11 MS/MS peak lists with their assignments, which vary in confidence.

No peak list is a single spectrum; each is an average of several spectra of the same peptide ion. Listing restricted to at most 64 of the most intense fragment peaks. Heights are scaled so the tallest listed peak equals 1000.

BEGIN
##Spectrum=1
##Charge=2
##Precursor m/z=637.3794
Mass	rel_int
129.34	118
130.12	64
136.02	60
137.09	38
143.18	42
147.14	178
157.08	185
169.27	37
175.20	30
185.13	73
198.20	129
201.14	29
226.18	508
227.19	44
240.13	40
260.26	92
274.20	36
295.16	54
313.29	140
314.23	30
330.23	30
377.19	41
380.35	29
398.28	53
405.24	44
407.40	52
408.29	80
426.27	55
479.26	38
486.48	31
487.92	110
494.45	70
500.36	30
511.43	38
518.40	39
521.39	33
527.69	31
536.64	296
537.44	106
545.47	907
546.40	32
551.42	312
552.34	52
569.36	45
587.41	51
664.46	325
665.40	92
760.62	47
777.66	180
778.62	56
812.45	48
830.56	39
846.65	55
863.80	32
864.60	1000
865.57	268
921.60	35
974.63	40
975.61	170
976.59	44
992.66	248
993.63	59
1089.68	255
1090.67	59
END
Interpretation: LAPQSILGSFLK
How sure: 0.99
Alternative assignments: none found
Fragment ions: 147.14 y_1+; 157.08 a_2+; 185.13 b_2+; 260.26 y_2+; 407.40 y_3+; 479.26 b_5-H2O+; 487.92 y_9-H2O++; 494.45 y_4+; 536.64 y_10-H2O++; 545.47 y_10++; 551.42 y_5+; 552.34 y_5+ isotope; 664.46 y_6+; 665.40 y_6+ isotope; 760.62 y_7-NH3+; 777.66 y_7+; 778.62 y_7+ isotope; 846.65 y_8-H2O+; 864.60 y_8+; 865.57 y_8+ isotope; 974.63 y_9-H2O+; 975.61 y_9-NH3+; 976.59 y_9-NH3+ isotope; 992.66 y_9+; 993.63 y_9+ isotope; 1089.68 y_10+; 1090.67 y_10+ isotope

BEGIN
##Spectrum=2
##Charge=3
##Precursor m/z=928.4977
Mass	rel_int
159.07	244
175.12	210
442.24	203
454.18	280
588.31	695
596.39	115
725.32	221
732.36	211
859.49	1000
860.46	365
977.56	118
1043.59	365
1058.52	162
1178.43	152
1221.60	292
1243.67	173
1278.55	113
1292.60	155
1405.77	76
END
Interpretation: N(+0.98)GIAIGNTPGVLTETTAELAASLSLAAAR
How sure: 0.45
Alternative assignments: NGIAIGN(+0.98)TPGVLTETTAELAASLSLAAAR (0.15)
The doubt is over which residue is modified.
Fragment ions, taking the likeliest candidate: 159.07 y_3++; 175.12 y_1+; 442.24 a_5+; 588.31 y_6+; 725.32 b_8-NH3+; 859.49 y_9+; 860.46 y_9+ isotope; 977.56 b_11-H2O+; 1043.59 y_11+; 1243.67 y_13+

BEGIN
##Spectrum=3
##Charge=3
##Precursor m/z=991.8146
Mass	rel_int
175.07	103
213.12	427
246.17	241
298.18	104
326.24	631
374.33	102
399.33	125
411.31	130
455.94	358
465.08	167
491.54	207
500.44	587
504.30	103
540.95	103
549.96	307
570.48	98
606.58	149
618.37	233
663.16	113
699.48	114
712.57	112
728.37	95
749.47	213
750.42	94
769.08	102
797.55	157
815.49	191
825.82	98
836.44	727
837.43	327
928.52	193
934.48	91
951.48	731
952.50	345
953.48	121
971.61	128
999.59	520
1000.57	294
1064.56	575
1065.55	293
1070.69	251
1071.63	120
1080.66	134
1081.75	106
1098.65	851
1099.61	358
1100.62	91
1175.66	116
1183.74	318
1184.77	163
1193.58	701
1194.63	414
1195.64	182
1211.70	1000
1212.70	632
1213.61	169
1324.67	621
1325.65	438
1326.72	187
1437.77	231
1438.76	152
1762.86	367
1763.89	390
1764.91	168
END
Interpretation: QRENEASLAVLPDLLMELDSMNEEAR
How sure: 0.99
Alternative assignments: none found
Fragment ions: 175.07 y_1+; 246.17 y_2+; 465.08 b_8++; 500.44 b_9++; 504.30 y_4+; 549.96 b_10++; 606.58 b_11++; 618.37 y_5+; 663.16 y_11++; 712.57 b_13++; 728.37 b_6+; 749.47 y_6+; 750.42 y_6+ isotope; 769.08 b_14++; 815.49 b_7+; 825.82 b_15++; 836.44 y_7+; 837.43 y_7+ isotope; 928.52 b_8+; 934.48 y_8-NH3+; 951.48 y_8+; 952.50 y_8+ isotope; 971.61 a_9+; 999.59 b_9+; 1000.57 b_9+ isotope; 1064.56 y_9+; 1065.55 y_9+ isotope; 1098.65 b_10+; 1099.61 b_10+ isotope; 1175.66 y_10-H2O+; 1183.74 a_11+; 1193.58 y_10+; 1194.63 y_10+ isotope; 1211.70 b_11+; 1212.70 b_11+ isotope; 1324.67 y_11+; 1325.65 y_11+ isotope; 1437.77 y_12+; 1438.76 y_12+ isotope; 1762.86 y_15+; 1763.89 y_15+ isotope

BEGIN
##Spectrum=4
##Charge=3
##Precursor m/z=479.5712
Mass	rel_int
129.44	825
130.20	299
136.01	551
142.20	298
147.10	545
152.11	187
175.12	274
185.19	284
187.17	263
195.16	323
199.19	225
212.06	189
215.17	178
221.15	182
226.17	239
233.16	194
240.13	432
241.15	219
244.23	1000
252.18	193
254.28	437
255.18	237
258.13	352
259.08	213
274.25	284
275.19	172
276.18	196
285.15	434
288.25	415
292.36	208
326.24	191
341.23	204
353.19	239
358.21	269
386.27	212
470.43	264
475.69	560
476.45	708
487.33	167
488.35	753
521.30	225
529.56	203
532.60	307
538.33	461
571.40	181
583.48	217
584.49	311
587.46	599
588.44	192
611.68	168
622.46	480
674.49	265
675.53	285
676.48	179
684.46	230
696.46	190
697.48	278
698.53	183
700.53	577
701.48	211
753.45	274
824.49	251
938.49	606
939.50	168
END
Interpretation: LTFHNAMTYNPK
How sure: 0.99
Alternative assignments: none found
Fragment ions: 136.01 Y immonium; 147.10 y_1+; 187.17 a_2+; 215.17 b_2+; 226.17 y_2-H2O+; 244.23 y_2+; 341.23 y_3-NH3+; 358.21 y_3+; 521.30 y_4+; 538.33 y_9++; 611.68 y_10++; 622.46 y_5+; 684.46 b_6+; 753.45 y_6+; 824.49 y_7+; 938.49 y_8+; 939.50 y_8+ isotope

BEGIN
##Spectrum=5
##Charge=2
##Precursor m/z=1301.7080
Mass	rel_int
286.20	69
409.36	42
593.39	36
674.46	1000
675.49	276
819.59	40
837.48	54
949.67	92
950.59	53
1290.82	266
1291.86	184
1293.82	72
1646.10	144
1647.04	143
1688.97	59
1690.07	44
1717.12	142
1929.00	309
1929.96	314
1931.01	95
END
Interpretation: RAQETIHLLLDLLEAPDPSTLEK
How sure: 0.60
Alternative assignments: none found
Fragment ions: 674.46 y_6+; 675.49 y_6+ isotope; 819.59 b_7-NH3+; 949.67 b_8+; 950.59 b_8+ isotope; 1290.82 b_11+; 1291.86 b_11+ isotope; 1646.10 b_14+; 1647.04 b_14+ isotope; 1688.97 a_15+; 1717.12 b_15+; 1929.00 b_17+; 1929.96 b_17+ isotope

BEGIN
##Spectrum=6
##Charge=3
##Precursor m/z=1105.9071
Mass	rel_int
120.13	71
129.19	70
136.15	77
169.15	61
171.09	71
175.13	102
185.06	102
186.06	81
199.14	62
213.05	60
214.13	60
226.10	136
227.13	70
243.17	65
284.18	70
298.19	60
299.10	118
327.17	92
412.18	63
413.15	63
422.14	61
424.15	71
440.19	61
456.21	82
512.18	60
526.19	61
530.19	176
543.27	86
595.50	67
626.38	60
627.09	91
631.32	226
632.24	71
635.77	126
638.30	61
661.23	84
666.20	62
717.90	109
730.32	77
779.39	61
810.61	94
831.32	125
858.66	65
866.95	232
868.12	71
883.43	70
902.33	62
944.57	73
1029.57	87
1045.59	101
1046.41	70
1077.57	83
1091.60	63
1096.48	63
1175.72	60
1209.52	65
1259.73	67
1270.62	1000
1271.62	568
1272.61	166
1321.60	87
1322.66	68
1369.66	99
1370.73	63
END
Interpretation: LVNESPEGGPGGN(+0.98)ILGQLAAAVPQTLTVTPEER
How sure: 0.50
Alternative assignments: LVNESPEGGPGGNILGQ(+0.98)LAAAVPQTLTVTPEER (0.35); LVNESPEGGPGGNILGQLAAAVPQ(+0.98)TLTVTPEER (0.15)
The doubt is over which residue is modified.
Fragment ions, taking the likeliest candidate: 175.13 y_1+; 185.06 a_2+; 213.05 b_2+; 299.10 a_3+; 327.17 b_3+; 456.21 b_4+; 512.18 y_4-H2O+; 526.19 b_5-NH3+; 530.19 y_4+; 543.27 b_5+; 631.32 y_5+; 632.24 y_5+ isotope; 635.77 y_11++; 730.32 y_6+; 831.32 y_7+; 883.43 b_9+; 944.57 y_8+; 1045.59 y_9+; 1046.41 y_9+ isotope; 1209.52 b_13+; 1270.62 y_11+; 1271.62 y_11+ isotope; 1369.66 y_12+; 1370.73 y_12+ isotope

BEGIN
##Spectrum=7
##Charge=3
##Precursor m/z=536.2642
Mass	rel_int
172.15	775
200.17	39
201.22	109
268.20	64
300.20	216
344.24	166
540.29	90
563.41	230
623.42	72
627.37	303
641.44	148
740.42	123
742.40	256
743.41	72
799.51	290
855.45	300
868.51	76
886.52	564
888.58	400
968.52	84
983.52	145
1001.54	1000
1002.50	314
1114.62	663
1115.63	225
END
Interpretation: MLTFLDSASEHDLK
How sure: 0.90
Alternative assignments: none found
Fragment ions: 623.42 y_5-H2O+; 641.44 y_5+; 799.51 y_7+; 868.51 y_8-H2O+; 886.52 y_8+; 983.52 y_9-H2O+; 1001.54 y_9+; 1002.50 y_9+ isotope; 1114.62 y_10+; 1115.63 y_10+ isotope

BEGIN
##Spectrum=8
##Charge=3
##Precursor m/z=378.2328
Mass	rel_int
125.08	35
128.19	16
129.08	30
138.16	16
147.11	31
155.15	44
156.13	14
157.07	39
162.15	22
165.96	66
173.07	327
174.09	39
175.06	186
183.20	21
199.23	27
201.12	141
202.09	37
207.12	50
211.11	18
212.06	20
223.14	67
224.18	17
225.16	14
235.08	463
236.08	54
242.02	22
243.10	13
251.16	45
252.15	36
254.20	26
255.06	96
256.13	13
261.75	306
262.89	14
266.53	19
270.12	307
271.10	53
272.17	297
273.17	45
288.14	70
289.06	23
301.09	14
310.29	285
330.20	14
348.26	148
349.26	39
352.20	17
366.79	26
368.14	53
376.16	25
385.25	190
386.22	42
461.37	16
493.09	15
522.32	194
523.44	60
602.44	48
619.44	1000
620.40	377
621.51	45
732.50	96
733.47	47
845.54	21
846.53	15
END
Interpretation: LSSLLPHIPR
How sure: 0.99
Alternative assignments: none found
Fragment ions: 157.07 y_1-H2O+; 173.07 a_2+; 175.06 y_1+; 183.20 b_2-H2O+; 201.12 b_2+; 254.20 y_2-H2O+; 255.06 y_2-NH3+; 261.75 y_4++; 270.12 b_3-H2O+; 272.17 y_2+; 288.14 b_3+; 310.29 y_5++; 366.79 y_6++; 385.25 y_3+; 386.22 y_3+ isotope; 522.32 y_4+; 523.44 y_4+ isotope; 619.44 y_5+; 620.40 y_5+ isotope; 732.50 y_6+; 733.47 y_6+ isotope; 845.54 y_7+

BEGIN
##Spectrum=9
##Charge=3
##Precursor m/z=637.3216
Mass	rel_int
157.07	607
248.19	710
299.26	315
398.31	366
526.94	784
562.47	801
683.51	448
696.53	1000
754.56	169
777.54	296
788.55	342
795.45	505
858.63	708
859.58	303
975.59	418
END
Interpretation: PSEHQSEQEALEIAITK
How sure: 0.90
Alternative assignments: none found
Fragment ions: 157.07 a_2+; 248.19 y_2+; 398.31 b_7++; 526.94 b_9++; 562.47 b_10++; 683.51 b_12++; 777.54 b_7-H2O+; 795.45 b_7+; 858.63 y_8+; 859.58 y_8+ isotope

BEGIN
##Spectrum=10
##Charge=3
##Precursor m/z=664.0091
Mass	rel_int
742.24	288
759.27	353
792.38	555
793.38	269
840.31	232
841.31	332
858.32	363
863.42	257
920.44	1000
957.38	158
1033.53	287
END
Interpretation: NTVEDEAVVLGAGAFEVAAK
How sure: 0.90
Alternative assignments: none found
Fragment ions: 742.24 b_7-NH3+; 759.27 b_7+; 792.38 y_8+; 793.38 y_8+ isotope; 840.31 b_8-H2O+; 841.31 b_8-NH3+; 858.32 b_8+; 863.42 y_9+; 920.44 y_10+; 957.38 b_9+; 1033.53 y_11+

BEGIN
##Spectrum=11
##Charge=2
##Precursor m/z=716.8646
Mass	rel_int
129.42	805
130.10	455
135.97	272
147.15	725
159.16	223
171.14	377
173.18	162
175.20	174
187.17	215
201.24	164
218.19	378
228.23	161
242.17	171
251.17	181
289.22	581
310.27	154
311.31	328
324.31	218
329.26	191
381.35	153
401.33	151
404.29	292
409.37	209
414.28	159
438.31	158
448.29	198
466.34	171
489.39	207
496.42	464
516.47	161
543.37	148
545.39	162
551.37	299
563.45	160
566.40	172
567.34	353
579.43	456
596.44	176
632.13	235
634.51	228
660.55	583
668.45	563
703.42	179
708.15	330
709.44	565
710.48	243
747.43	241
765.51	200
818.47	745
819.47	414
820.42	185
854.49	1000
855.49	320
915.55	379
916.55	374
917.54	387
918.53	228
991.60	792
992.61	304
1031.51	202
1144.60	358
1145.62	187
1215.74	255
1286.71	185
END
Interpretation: LGASLHWTYDAAK
How sure: 0.99
Alternative assignments: none found
Fragment ions: 130.10 y_1-NH3+; 147.15 y_1+; 159.16 W immonium; 171.14 b_2+; 201.24 y_2-NH3+; 218.19 y_2+; 242.17 b_3+; 289.22 y_3+; 311.31 b_4-H2O+; 329.26 b_4+; 404.29 y_4+; 414.28 a_5+; 496.42 y_8++; 551.37 a_6+; 567.34 y_5+; 579.43 b_6+; 596.44 y_10++; 632.13 y_11++; 660.55 y_12++; 668.45 y_6+; 708.15 prec-H2O++; 747.43 b_7-H2O+; 765.51 b_7+; 854.49 y_7+; 855.49 y_7+ isotope; 991.60 y_8+; 992.61 y_8+ isotope; 1144.60 b_10+; 1145.62 b_10+ isotope; 1215.74 b_11+; 1286.71 b_12+

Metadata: Sample from Zea mays. Fragmentation | HCD. Fragments were measured at unit resolution, so match them within 0.5 m/z.